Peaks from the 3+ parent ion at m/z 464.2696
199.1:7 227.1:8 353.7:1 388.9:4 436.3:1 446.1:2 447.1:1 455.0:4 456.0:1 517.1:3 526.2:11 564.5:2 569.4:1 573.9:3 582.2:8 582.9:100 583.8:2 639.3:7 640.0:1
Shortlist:
1. LLIESEHLTVAR[Label:13C(6)15N(4)] - 99%
PTMs: a heavy SILAC label on R12
Calculated mass: 1389.7855 Da
Precursor error: +1.0 ppm
Cleavages seen: 3 of 11
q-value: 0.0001
Taxon: Staphylococcus aureus
Neutral mass: 1389.787 Da
Residues whose order the peaks leave open: E4-R12
Peak annotations: {"526.2": "y9++", "582.9": "y10++", "388.9": "y10+++", "639.3": "y11++", "227.1": "b2", "517.1": "y9-H2O++", "573.9": "y10-H2O++", "199.1": "a2"}

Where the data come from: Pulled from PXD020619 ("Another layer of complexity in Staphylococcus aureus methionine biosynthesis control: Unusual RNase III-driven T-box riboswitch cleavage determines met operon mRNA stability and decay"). The sample originates from Staphylococcus aureus subsp. aureus str. Newman. Enzyme: trypsin. Tandem mass spectra were obtained by CID. Fragment masses are of low resolution, good to about 0.5 m/z.